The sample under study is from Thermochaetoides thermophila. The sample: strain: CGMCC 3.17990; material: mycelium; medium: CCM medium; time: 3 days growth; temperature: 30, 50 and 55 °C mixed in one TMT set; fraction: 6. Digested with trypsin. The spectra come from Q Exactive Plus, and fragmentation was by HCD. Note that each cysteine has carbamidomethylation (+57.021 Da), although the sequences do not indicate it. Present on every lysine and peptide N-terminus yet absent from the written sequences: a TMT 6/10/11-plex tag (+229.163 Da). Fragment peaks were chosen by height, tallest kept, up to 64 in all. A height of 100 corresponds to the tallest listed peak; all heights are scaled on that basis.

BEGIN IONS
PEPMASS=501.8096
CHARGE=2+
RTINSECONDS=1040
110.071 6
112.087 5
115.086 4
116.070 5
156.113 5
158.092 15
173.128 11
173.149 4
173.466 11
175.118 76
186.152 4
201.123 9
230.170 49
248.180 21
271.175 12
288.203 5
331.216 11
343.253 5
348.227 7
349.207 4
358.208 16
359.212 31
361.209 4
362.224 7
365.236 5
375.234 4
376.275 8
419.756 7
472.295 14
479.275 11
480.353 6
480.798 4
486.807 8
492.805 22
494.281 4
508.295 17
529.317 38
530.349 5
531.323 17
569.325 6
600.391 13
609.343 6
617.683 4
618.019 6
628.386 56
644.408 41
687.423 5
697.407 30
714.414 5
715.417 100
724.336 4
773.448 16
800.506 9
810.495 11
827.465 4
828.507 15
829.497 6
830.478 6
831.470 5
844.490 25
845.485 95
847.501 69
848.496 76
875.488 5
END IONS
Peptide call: ELGVSIR
Reliability: very high
PTMs: only the fixed ones
Chemical formula: C41[13C]4H80N11[15N]O13
Intensity explained: 55%
Backbone bonds with an ion: 6 of 6
Neutral mass: 1001.605 Da
Annotated peaks: 175.118 is y1+ | 288.203 is y2+ | 375.234 is y3+ | 531.323 is y5+ | 644.408 is y6+ | 359.212 is b1+ | 472.295 is b2+ | 529.317 is b3+ | 628.386 is b4+ | 715.417 is b5+ | 828.507 is b6+ | 158.092 is y1-NH3+ | 271.175 is y2-NH3+ | 358.208 is y3-NH3+ | 697.407 is b5-H2O+ | 810.495 is b6-H2O+ | 331.216 is a1+ | 600.391 is a4+ | 687.423 is a5+ | 800.506 is a6+ | 492.805 is parent-H2O++ | 173.128 is internal SI-CO | 201.123 is internal SI | 112.087 is Imm-R-NH3 | 230.170 is intact tag